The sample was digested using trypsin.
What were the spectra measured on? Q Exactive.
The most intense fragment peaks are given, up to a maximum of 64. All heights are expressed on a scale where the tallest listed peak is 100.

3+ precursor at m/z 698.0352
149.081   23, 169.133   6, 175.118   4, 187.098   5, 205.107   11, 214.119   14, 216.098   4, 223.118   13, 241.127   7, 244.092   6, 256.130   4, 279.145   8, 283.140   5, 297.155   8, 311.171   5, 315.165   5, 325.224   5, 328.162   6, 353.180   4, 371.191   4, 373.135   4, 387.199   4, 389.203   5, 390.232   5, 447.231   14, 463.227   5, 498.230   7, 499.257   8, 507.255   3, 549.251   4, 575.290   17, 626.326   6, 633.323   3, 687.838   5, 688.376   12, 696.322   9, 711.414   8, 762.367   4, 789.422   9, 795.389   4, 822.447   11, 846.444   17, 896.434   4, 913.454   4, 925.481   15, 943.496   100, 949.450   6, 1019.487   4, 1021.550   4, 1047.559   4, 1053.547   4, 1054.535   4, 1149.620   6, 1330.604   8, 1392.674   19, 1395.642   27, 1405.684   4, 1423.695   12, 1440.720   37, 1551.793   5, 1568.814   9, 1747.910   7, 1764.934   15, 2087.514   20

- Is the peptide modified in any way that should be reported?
  Nope.

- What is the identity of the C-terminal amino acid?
  Residue: arginine (R).

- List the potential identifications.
  GGVNPVKPGTNQPGTLQGGGTR
Certainty: 99%

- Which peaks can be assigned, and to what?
  175.118 is y1+ | 447.231 is y5+ | 575.290 is y6+ | 688.376 is y7+ | 789.422 is y8+ | 846.444 is y9+ | 943.496 is y10+ | 1440.720 is y15+ | 1568.814 is y16+ | 1764.934 is y18+ | 214.119 is b3+ | 328.162 is b4+ | 1021.550 is b11+ | 187.098 is y4-NH3++ | 279.145 is y6-H2O++ | 925.481 is y10-H2O+ | 1053.547 is y11-H2O+ | 1054.535 is y11-NH3+ | 1423.695 is y15-NH3+ | 1551.793 is y16-NH3+ | 1747.910 is y18-NH3+ | 507.255 is b6-NH3+ | 216.098 is internal-TN | 256.130 is internal-PGT | 283.140 is internal-QPG | 311.171 is internal-VNP | 325.224 is internal-PVK | 498.230 is internal-PGTNQ

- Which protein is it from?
  Uncharacterized protein (LOC112290072, A0A2K1L8U0, Physcomitrium patens), residues 57 to 78.

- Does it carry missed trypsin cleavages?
  There are none.

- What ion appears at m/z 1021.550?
  The peak at m/z 1021.550 is assigned to b11+, which represents the first 11 residues (GGVNPVKPGTN), charge 1+.